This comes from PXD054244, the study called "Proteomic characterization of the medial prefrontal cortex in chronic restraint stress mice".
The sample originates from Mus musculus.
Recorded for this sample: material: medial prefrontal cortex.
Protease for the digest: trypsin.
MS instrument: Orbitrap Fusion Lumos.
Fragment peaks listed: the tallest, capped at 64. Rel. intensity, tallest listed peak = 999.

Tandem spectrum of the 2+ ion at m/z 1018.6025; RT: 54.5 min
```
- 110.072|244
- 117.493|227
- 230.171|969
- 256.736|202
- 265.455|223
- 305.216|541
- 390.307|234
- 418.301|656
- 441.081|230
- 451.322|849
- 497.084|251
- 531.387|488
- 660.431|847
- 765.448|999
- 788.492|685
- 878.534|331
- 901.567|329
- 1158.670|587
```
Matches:
1) (tmtpro)-LLEQLQEIGQEK(tmtpro): 99%
Modifications: a TMTpro tag on the N-terminus and a TMTpro tag on K12; Formula: C78[13C]14H156N18[15N]4O28; Precursor error: +4.6 ppm; Explained intensity: 74%; Order taken from the database: Q6-E7, G9-E11
Fragment matches: {"y4+": 765.448, "y1+": 451.322, "b3+": 660.431, "b4+": 788.492, "b1+": 418.301, "b7+": 1158.670, "whole tag": 305.216, "b2+": 531.387, "y5+": 878.534, "b5+": 901.567, "a1+": 390.307}